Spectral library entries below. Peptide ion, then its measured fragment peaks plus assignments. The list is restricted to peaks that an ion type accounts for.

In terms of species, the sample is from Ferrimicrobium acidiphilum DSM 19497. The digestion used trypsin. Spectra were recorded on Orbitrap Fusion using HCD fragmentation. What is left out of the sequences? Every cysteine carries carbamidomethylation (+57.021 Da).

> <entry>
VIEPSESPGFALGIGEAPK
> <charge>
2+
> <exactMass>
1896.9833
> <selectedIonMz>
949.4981
质荷比  相对强度 [%]  归属
185.1648  13  a2
213.1596  16  b2
244.1657  9  y2
304.1168  4  int SES
401.1686  13  int PSES
501.2656  9  y5
671.3746  15  y7
742.3652  5  b7
769.8911  6  y16-H2O²⁺
778.9044  100  y16²⁺
784.4599  8  y8
843.4250  19  y17²⁺
855.4892  9  y9
1156.6378  56  y12
1243.6638  27  y13
1372.7181  9  y14
1459.7329  6  y15
1556.7968  34  y16
Match confidence: 0.99

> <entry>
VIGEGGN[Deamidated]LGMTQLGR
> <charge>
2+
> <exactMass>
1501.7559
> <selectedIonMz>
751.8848
质荷比  相对强度 [%]  归属
185.1648  44  a2
270.1788  12  b3
762.3958  52  y7
875.4828  34  y8
990.4950  21  y9
1047.5278  21  y10
1104.5485  72  y11
1233.5944  14  y12
1290.6132  100  y13
Match confidence: 0.99